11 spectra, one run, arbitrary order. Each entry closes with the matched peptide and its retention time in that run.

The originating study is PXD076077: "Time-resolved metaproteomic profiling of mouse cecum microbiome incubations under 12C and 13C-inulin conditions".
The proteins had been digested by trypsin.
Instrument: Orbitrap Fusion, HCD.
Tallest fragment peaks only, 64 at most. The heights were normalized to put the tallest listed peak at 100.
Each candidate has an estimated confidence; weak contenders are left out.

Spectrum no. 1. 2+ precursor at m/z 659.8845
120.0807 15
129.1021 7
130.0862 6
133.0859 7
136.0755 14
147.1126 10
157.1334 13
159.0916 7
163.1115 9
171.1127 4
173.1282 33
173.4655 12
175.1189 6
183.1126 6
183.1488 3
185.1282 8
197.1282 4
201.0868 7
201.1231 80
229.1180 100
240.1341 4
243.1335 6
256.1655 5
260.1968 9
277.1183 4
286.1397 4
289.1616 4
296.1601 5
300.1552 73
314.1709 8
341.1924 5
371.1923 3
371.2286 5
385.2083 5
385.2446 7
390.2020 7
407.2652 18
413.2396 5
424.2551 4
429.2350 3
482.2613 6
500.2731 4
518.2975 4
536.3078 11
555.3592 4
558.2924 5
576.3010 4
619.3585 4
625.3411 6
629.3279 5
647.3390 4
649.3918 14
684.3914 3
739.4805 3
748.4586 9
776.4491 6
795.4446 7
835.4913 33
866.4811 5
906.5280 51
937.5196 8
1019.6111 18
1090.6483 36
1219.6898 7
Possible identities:
#1 VEALASILDFLK	0.99
Annotation: 229.12 = b2 | 201.12 = a2 | 300.16 = b3 | 906.53 = y8 | 1090.65 = y10 | 835.49 = y7 | 407.27 = y3 | 1019.61 = y9 | 120.08 = immonium F | 157.13 = internal AL-CO | 147.11 = y1 | 748.46 = y6 | 260.20 = y2 | 185.13 = internal AL | 314.17 = internal EAL | 1219.69 = y11 | 201.09 = internal EA | 385.24 = a4 | 129.10 = y1-H2O | 130.09 = y1-NH3 | 296.16 = internal EAL-H2O | 385.21 = internal EALA | 413.24 = b4 | 256.17 = internal ALA | 429.24 = internal SILD | 684.39 = b7
Eluted at 78.0 min

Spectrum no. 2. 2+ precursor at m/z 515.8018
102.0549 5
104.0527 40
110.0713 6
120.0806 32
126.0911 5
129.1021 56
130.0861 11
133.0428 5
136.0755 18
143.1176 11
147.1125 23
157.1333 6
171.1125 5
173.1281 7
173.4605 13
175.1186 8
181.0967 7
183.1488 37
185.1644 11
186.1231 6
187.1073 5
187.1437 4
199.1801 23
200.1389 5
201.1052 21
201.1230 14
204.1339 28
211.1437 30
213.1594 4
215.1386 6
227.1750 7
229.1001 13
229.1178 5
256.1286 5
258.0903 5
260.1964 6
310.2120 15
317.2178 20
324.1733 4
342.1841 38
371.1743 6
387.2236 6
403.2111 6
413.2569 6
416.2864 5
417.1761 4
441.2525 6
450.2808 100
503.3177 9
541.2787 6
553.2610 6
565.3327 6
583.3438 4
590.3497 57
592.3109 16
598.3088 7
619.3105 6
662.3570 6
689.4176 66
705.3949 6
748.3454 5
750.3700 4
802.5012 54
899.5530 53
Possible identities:
#1 MPLVSSVLGK	0.99
Annotation: 450.28 = y9++ | 689.42 = y7 | 590.35 = y6 | 129.10 = y1-H2O | 802.50 = y8 | 899.55 = y9 | 104.05 = immonium M | 342.18 = b3 | 183.15 = internal PL-CO | 211.14 = internal PL | 204.13 = y2 | 147.11 = y1 | 201.11 = a2 | 317.22 = y3 | 310.21 = internal PLV | 229.10 = b2 | 185.16 = internal LV-CO | 130.09 = y1-NH3 | 143.12 = internal LG-CO | 503.32 = y5 | 186.12 = y2-H2O | 441.25 = b4 | 387.22 = internal LVSS | 413.26 = a4 | 416.29 = y4 | 187.11 = y2-NH3 | 171.11 = internal LG | 324.17 = b3-H2O | 583.34 = internal PLVSSV | 213.16 = internal LV
Eluted at 49.0 min

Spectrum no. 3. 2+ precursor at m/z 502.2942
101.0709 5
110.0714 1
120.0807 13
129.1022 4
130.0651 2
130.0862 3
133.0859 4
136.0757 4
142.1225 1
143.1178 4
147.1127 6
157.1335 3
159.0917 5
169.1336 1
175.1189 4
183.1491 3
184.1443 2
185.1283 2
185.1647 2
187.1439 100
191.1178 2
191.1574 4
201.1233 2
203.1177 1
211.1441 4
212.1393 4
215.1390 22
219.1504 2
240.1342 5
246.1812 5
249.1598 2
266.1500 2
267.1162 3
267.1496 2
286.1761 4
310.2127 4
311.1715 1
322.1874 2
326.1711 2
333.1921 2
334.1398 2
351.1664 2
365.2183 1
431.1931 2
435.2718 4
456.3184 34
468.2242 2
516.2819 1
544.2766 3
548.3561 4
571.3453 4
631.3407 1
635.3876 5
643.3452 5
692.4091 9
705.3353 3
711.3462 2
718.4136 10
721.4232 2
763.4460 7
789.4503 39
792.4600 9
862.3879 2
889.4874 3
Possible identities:
#1 TLAFDPLVK	0.99
Annotation: 187.14 = a2 | 789.45 = y7 | 456.32 = y4 | 215.14 = b2 | 120.08 = immonium F | 718.41 = y6 | 147.11 = y1 | 246.18 = y2 | 211.14 = internal PL | 310.21 = internal PLV | 129.10 = y1-H2O | 571.35 = y5 | 286.18 = b3 | 130.09 = y1-NH3 | 157.13 = internal LA-CO | 183.15 = internal PL-CO | 185.13 = internal LA | 334.14 = internal AFD | 431.19 = internal AFDP | 326.17 = internal DPL
Eluted at 50.1 min

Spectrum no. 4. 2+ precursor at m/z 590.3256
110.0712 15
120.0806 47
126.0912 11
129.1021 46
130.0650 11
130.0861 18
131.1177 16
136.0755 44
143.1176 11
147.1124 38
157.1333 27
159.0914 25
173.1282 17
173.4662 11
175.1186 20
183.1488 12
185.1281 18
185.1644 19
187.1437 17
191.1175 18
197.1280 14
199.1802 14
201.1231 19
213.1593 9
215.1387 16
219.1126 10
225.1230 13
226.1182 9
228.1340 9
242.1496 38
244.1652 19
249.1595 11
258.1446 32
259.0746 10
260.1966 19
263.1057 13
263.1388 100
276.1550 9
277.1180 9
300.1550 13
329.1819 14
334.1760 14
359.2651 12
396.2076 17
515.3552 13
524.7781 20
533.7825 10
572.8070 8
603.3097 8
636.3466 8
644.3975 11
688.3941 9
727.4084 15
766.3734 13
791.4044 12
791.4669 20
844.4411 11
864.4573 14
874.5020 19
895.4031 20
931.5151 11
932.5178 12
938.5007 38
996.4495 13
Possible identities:
#1 IQM(ox)FEGVVIK	0.99
Annotation: 120.08 = immonium F | 129.10 = y1-H2O | 147.11 = y1 | 242.15 = b2 | 938.50 = y8 | 524.78 = y9-H2O++ | 791.47 = y7 | 260.20 = y2 | 874.50 = y8-CH4SO | 130.09 = y1-NH3 | 225.12 = b2-NH3 | 515.36 = y5 | 359.27 = y3 | 644.40 = y6 | 533.78 = y9++
Eluted at 40.3 min

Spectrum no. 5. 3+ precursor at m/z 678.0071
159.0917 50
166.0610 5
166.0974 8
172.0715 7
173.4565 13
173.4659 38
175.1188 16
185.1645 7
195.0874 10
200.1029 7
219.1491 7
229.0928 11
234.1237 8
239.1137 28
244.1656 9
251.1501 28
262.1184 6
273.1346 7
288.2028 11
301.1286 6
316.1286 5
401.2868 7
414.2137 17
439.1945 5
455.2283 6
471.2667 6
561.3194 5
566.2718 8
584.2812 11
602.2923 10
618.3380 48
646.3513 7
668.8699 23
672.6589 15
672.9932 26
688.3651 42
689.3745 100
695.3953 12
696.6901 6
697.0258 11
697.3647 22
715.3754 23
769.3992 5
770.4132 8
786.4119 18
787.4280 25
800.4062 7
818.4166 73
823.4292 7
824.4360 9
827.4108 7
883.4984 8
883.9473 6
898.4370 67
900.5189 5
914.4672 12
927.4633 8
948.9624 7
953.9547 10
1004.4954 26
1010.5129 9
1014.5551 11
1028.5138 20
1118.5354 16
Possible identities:
#1 LHYSTIAQNWEAGC(cam)IIR	0.99
Annotation: 689.37 = y6 | 818.42 = y7 | 159.09 = immonium W | 618.34 = y5 | 251.15 = b2 | 1004.50 = y8 | 715.38 = b6 | 697.36 = b6-H2O | 1028.51 = b9 | 786.41 = b7 | 414.21 = b3 | 175.12 = y1 | 1118.54 = y9 | 914.47 = b8 | 288.20 = y2 | 584.28 = b5-H2O | 602.29 = b5 | 1010.51 = b9-H2O | 273.13 = internal HY-CO | 800.41 = y7-H2O | 200.10 = internal AQ | 401.29 = y3 | 301.13 = internal HY | 316.13 = internal WE | 561.32 = y4
Eluted at 54.2 min

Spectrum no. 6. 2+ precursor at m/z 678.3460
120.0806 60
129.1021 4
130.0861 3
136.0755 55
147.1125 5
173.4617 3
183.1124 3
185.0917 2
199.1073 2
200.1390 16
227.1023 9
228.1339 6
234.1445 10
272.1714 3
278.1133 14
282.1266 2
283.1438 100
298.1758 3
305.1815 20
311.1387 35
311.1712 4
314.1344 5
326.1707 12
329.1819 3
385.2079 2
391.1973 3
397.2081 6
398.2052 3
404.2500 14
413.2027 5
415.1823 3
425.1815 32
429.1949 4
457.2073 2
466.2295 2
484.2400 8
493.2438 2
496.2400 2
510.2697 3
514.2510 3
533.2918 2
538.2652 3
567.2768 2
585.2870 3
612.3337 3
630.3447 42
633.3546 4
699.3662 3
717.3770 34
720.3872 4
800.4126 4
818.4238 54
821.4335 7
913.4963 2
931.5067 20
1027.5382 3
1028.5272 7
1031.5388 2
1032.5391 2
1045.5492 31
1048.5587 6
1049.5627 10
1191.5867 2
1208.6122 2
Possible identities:
#1 FYNLTSPEVASK	0.99
Annotation: 283.14 = a2 | 120.08 = immonium F | 136.08 = immonium Y | 818.42 = y8 | 630.34 = y6 | 311.14 = b2 | 717.38 = y7 | 425.18 = b3 | 1045.55 = y10 | 305.18 = y3 | 931.51 = y9 | 200.14 = internal NL-CO | 278.11 = internal YN | 404.25 = y4 | 326.17 = internal PEV | 234.14 = y2 | 227.10 = internal PE | 484.24 = internal PEVAS | 1028.53 = y10-NH3 | 397.21 = internal PEVA | 228.13 = internal NL | 413.20 = internal SPEV | 147.11 = y1 | 314.13 = internal SPE | 311.17 = internal NLT-H2O | 129.10 = y1-H2O | 800.41 = y8-H2O | 699.37 = y7-H2O | 1027.54 = y10-H2O | 415.18 = internal TSPE | 391.20 = internal YNL | 612.33 = y6-H2O | 538.27 = b4 | 130.09 = y1-NH3 | 329.18 = internal NLT | 510.27 = a4 | 913.50 = y9-H2O | 1208.61 = y11 | 533.29 = y5 | 185.09 = internal SP | 199.11 = internal PE-CO
Eluted at 37.8 min

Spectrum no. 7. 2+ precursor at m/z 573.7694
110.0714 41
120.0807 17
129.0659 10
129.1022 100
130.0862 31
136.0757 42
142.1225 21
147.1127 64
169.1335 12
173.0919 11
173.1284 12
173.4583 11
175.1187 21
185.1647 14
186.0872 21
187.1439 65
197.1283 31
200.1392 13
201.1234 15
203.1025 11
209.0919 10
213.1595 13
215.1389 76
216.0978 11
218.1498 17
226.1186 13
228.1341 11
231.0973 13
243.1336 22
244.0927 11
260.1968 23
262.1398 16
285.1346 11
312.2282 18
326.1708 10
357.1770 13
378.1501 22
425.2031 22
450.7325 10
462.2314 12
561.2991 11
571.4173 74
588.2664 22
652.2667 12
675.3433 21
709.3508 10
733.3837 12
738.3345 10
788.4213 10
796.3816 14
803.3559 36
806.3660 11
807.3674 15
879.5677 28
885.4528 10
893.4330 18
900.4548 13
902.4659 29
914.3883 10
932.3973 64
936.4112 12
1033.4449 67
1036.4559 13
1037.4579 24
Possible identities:
#1 ITESQYYDK	0.99
Annotation: 129.10 = y1-H2O | 215.14 = b2 | 1033.44 = y8 | 187.14 = a2 | 147.11 = y1 | 932.40 = y7 | 136.08 = immonium Y | 803.36 = y6 | 197.13 = b2-H2O | 130.09 = y1-NH3 | 425.20 = y3 | 588.27 = y4 | 262.14 = y2 | 914.39 = y7-H2O | 326.17 = b3-H2O
Eluted at 14.1 min

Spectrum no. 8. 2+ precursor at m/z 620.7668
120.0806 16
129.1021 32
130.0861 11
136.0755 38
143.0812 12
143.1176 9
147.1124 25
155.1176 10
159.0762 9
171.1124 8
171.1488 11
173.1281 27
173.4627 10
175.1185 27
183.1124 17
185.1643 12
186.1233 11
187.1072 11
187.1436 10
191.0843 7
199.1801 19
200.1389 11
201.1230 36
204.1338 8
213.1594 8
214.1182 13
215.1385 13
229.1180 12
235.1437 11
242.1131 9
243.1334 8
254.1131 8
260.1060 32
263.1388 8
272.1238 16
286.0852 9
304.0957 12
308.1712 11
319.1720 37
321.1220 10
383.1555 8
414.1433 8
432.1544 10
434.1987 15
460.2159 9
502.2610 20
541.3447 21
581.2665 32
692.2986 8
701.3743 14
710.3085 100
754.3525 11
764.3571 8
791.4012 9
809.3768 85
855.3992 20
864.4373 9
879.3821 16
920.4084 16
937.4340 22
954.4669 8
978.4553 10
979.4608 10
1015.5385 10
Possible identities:
#1 GDMQVEFDGSR	0.99
Annotation: 710.31 = y6 | 809.38 = y7 | 319.17 = y3 | 581.27 = y5 | 175.12 = y1 | 937.43 = y8 | 120.08 = immonium F | 920.41 = y8-NH3 | 434.20 = y4 | 304.10 = b3 | 432.15 = b4 | 460.22 = y8-H2O++ | 286.09 = b3-H2O | 414.14 = b4-H2O | 692.30 = y6-H2O
Eluted at 26.7 min

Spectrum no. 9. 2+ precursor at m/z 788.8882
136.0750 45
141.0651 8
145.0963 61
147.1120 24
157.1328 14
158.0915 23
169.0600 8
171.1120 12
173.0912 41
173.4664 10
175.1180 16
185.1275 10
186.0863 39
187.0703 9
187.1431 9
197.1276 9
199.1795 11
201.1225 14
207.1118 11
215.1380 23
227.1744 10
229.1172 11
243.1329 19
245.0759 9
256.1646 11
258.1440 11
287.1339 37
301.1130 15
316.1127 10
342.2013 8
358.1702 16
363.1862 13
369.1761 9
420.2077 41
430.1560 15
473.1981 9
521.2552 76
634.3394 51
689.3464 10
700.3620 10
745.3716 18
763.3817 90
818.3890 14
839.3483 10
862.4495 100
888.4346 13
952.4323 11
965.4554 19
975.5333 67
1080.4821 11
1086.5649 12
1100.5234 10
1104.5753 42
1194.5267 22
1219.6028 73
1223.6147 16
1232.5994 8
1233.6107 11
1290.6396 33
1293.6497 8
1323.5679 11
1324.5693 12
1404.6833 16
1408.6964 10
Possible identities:
#1 TANADELVEITGSEK	0.99
Annotation: 862.45 = y8 | 763.38 = y7 | 521.26 = y5 | 1219.60 = y11 | 975.53 = y9 | 145.10 = a2 | 634.34 = y6 | 1104.58 = y10 | 420.21 = y4 | 173.09 = b2 | 186.09 = internal AN | 287.13 = b3 | 1290.64 = y12 | 147.11 = y1 | 158.09 = internal AN-CO | 215.14 = internal IT | 243.13 = internal EL | 745.37 = y7-H2O | 1404.68 = y13 | 358.17 = b4 | 430.16 = internal NADE | 301.11 = internal NAD | 201.12 = internal VE-CO | 363.19 = y3 | 1086.56 = y10-H2O | 229.12 = internal VE | 258.14 = y2-H2O | 316.11 = internal ADE | 187.14 = internal IT-CO | 245.08 = internal DE | 197.13 = internal IT-H2O | 473.20 = b5 | 187.07 = internal AD | 342.20 = internal ELV
Eluted at 41.0 min

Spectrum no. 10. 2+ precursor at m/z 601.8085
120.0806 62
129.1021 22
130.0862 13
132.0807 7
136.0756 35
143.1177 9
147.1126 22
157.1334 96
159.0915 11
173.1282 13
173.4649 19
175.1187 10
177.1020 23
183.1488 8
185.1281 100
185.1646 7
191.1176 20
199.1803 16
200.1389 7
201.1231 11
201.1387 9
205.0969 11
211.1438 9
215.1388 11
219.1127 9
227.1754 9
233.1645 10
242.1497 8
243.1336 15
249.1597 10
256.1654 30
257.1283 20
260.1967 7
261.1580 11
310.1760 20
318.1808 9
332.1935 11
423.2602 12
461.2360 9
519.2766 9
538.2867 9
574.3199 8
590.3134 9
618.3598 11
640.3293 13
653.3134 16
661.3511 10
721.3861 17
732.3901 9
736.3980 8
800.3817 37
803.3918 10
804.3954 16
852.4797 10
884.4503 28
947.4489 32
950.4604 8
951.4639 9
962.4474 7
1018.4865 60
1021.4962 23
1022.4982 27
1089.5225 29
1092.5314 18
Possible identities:
#1 IAAFFDDLYK	0.99
Annotation: 185.13 = b2 | 157.13 = a2 | 120.08 = immonium F | 1018.49 = y8 | 800.38 = y6 | 136.08 = immonium Y | 947.45 = y7 | 256.17 = b3 | 1089.52 = y9 | 129.10 = y1-H2O | 147.11 = y1 | 310.18 = y2 | 191.12 = internal AF-CO | 653.31 = y5 | 130.09 = y1-NH3 | 423.26 = y3 | 219.11 = internal AF | 538.29 = y4
Eluted at 63.4 min

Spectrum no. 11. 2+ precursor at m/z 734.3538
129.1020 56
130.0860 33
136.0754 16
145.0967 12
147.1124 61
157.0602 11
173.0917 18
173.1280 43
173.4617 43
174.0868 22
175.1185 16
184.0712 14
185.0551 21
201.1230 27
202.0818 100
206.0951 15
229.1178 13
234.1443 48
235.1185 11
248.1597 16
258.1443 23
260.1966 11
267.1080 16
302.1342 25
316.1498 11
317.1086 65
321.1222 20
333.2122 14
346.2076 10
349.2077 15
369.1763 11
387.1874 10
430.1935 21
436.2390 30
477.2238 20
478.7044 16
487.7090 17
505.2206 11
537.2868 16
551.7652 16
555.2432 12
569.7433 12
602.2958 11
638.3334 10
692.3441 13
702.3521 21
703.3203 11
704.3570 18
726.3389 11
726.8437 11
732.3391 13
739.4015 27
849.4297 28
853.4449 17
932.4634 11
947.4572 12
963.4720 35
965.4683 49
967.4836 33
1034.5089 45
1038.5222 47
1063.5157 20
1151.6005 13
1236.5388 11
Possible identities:
#1 SLGM(ox)DQKDETSIK	0.99
Annotation: 147.11 = y1 | 129.10 = y1-H2O | 173.13 = a2 | 130.09 = y1-NH3 | 201.12 = b2 | 258.14 = b3 | 702.35 = precursor-CH4SO++ | 1063.52 = y9 | 692.34 = y6 | 260.20 = y2
Probably co-isolated: YGFHGTSHSYVSK, charge 2, m/z 735.34; its peaks: 234.14 = y2 | 333.21 = y3 | 505.22 = b4 | 965.47 = y9 | 1236.54 = b11
Eluted at 11.2 min